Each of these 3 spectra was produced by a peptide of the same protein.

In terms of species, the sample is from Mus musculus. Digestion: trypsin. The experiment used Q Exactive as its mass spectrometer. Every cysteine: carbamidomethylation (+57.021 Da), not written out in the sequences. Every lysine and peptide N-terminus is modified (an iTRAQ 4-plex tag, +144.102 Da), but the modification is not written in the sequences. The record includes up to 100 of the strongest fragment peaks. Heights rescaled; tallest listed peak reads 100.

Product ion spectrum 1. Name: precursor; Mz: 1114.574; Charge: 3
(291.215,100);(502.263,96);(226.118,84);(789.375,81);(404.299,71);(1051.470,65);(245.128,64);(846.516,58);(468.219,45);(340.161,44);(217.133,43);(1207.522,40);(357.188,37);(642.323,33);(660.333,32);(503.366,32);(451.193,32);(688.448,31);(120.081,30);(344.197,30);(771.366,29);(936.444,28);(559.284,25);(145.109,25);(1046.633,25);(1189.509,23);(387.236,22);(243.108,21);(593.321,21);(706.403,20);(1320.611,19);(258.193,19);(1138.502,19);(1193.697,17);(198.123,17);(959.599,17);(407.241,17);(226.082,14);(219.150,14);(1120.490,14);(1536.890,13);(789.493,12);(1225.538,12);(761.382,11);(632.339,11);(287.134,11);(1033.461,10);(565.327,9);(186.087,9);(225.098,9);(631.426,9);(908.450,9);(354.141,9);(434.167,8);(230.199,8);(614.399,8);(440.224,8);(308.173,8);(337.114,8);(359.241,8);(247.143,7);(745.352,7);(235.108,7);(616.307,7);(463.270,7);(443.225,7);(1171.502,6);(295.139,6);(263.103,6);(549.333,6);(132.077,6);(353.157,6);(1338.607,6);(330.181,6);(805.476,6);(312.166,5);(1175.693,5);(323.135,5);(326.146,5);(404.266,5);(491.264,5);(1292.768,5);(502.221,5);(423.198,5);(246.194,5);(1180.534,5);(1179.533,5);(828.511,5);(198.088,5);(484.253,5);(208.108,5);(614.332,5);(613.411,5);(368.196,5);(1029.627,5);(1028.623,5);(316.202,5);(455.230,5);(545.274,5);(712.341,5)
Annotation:
291.215: y_1 +K
404.299: y_2 +I
503.366: y_3 +V
631.426: y_4 +Q
688.448: y_5 +G
789.493: y_6 +T
846.516: y_7 +G
959.599: y_8 +L
1046.633: y_9 +S
1193.697: y_10 +F
1292.768: y_11 +V
1536.890: y_13 +PF
258.193: b_1 +L
387.236: b_2 +E
502.263: b_3 +D
559.284: b_4 +G
660.333: b_5 +T
789.375: b_6 +E
936.444: b_7 +F
1051.470: b_8 +D
1138.502: b_9 +S
1225.538: b_10 +S
1338.607: b_11 +L
613.411: y_4-H2O
614.399: y_4-NH3
828.511: y_7-H2O
1028.623: y_9-H2O
1175.693: y_10-H2O
484.253: b_3-H2O
642.323: b_5-H2O
771.366: b_6-H2O
1033.461: b_8-H2O
1120.490: b_9-H2O
1207.522: b_10-H2O
1320.611: b_11-H2O
230.199: a_1
359.241: a_2
632.339: a_5
761.382: a_6
908.450: a_7
186.087: int(GQ)
198.123: int(PQ-CO)
217.133: int(PF-CO)
219.150: int(FV-CO)
226.118: int(PQ)
235.108: int(FS)
243.108: int(QN)
245.128: int(PF)
247.143: int(FV)
263.103: int(FD)
287.134: int(TGQ)
340.161: int(PQN)
344.197: int(PFV)
468.219: int(PQNQ)
491.264: int(PFVF)
712.341: int(PQNQPF)
120.081: F immonium
145.109: cleaved tag
1029.627: y_9-H2O iso1
ID: LEDGTEFDSSLPQNQPFVFSLGTGQVIK (near certain, 99%)

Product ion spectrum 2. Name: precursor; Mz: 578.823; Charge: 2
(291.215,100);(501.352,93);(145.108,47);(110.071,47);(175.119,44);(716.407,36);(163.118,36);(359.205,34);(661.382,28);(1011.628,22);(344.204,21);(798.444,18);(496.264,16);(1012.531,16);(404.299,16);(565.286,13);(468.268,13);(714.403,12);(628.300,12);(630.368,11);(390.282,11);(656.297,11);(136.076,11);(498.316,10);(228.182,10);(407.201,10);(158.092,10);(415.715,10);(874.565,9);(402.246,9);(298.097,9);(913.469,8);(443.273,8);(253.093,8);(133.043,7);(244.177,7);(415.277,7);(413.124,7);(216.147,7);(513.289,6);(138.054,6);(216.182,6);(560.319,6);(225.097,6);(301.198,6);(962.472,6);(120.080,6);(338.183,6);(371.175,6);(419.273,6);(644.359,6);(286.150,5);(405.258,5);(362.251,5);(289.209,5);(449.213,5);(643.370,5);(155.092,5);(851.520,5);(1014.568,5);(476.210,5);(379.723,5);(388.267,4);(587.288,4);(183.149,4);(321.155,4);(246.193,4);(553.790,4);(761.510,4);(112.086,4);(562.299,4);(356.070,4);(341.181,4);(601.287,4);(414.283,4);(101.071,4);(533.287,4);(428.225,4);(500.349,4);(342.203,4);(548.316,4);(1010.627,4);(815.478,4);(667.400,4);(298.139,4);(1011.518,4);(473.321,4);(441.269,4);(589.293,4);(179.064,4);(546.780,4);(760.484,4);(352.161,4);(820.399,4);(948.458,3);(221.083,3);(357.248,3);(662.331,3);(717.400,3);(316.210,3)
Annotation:
291.215: y_1 +K
404.299: y_2 +I
501.352: y_3 +P
661.382: y_4 +C
798.444: y_5 +H
913.469: y_6 +D
244.177: b_1 +V
359.205: b_2 +D
496.264: b_3 +H
656.297: b_4 +C
643.370: y_4-H2O
644.359: y_4-NH3
216.182: a_1
468.268: a_3
628.300: a_4
371.175: int(CPI)
413.124: int(DHC)
110.071: H immonium
133.043: C(cam) immonium
145.108: cleaved tag
ID: VDHCPIK (near certain, 99%)

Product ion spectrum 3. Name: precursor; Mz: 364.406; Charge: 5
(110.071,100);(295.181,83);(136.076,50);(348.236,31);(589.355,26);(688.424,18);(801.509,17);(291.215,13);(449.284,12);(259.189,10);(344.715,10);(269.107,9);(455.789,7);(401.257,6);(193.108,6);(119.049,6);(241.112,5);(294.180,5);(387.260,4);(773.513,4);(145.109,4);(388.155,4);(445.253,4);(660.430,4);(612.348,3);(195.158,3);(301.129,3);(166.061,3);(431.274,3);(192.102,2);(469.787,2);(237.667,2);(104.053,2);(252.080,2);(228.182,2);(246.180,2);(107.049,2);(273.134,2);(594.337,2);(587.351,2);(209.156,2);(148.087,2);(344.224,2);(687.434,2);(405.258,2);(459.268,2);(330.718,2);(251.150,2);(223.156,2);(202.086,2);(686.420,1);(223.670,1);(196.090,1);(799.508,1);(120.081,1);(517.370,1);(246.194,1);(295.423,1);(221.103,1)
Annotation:
291.215: y_1 +K
348.236: y_2 +G
449.284: y_3 +T
612.348: y_4 +Y
209.156: b_1++ +K
237.667: b_2++ +G
589.355: b_3 +D
295.181: b_3++
688.424: b_4 +V
344.715: b_4++
801.509: b_5 +L
401.257: b_5++
469.787: b_6++ +H
431.274: y_3-H2O
594.337: y_4-H2O
660.430: a_4
773.513: a_5
223.156: int(LH-CO)
241.112: int(HM-CO)
251.150: int(LH)
269.107: int(HM)
273.134: int(HY-CO)
301.129: int(HY)
104.053: M immonium
110.071: H immonium
136.076: Y immonium
145.109: cleaved tag
ID: KGDVLHMHYTGK (near certain, 99%)

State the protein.
Peptidyl-prolyl cis-trans isomerase FKBP2 (Fkbp2, P45878).

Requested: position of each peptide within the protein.
VDHCPIK (37-43), KGDVLHMHYTGK (46-57), LEDGTEFDSSLPQNQPFVFSLGTGQVIK (58-85).

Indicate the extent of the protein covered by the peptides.
Covered residues: 47/140 (34%).